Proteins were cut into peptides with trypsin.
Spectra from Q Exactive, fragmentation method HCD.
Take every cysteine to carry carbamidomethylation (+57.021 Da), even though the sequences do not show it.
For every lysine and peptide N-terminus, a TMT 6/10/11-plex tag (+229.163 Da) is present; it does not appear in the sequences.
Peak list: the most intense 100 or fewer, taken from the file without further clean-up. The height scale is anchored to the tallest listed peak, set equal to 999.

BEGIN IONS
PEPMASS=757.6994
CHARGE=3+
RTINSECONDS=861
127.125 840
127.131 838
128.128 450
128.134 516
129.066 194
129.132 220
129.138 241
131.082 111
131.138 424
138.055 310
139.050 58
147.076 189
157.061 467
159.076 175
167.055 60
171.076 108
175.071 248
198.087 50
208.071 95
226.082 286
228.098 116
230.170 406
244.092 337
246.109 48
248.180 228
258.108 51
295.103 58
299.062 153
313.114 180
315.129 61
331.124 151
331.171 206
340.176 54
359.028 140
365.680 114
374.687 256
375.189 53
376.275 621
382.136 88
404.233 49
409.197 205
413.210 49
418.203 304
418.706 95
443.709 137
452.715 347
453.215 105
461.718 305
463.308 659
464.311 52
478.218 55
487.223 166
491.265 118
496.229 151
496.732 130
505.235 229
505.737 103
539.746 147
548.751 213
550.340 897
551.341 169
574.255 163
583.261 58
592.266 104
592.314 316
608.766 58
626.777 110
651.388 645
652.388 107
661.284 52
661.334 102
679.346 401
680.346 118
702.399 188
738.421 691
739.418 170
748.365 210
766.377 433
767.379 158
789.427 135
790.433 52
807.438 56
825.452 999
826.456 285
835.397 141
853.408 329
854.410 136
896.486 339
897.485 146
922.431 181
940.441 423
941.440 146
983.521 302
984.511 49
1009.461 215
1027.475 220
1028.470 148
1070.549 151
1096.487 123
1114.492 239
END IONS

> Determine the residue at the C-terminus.
The residue is lysine (K).

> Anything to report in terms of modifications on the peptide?
No modifications to list.

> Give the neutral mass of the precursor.
It is 2270.076 Da, since (m/z − 1.00728) × 3 gives that value.

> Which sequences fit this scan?
TSSSSSSSSSSSSASSTSSK
Probability correct: 99%
Other contenders: none in contention

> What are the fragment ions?
825.45 = y6; 550.34 = y3; 127.13 = reporter ion; 127.13 = reporter ion; 738.42 = y5; 463.31 = y2; 651.39 = y4; 376.28 = y1; 128.13 = reporter ion; 157.06 = internal SS-H2O; 128.13 = reporter ion; 766.38 = b6; 131.14 = reporter ion; 940.44 = b8; 230.17 = intact tag; 679.35 = b5; 896.49 = y7; 853.41 = b7; 592.31 = b4; 983.52 = y8; 826.46 = y6 isotope; 175.07 = internal SS; 129.14 = reporter ion; 1027.48 = b9; 129.13 = reporter ion; 1009.46 = b9-H2O; 748.37 = b6-H2O; 147.08 = internal SS-CO; 922.43 = b8-H2O; 159.08 = internal SA; 739.42 = y5 isotope; 551.34 = y3 isotope; 767.38 = b6 isotope; 1070.55 = y9; 1028.47 = b9 isotope; 897.49 = y7 isotope; 941.44 = b8 isotope; 835.40 = b7-H2O; 854.41 = b7 isotope; 1096.49 = b10-H2O; 680.35 = b5 isotope; 228.10 = internal SSA-H2O; 131.08 = internal SA-CO; 652.39 = y4 isotope; 661.33 = b5-H2O; 807.44 = y6-H2O; 464.31 = y2 isotope; 246.11 = internal SSA

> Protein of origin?
Fibrinogen alpha/beta/gamma chain coiled coil domain-containing protein (I3K9D2), residues 280 to 299.

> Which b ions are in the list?
b4, b5, b6, b7, b8 and b9.

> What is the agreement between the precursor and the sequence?
Error 0.0 ppm vs. calculated m/z 757.6994.

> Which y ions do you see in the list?
y1, y2, y3, y4, y5, y6, y7, y8 and y9.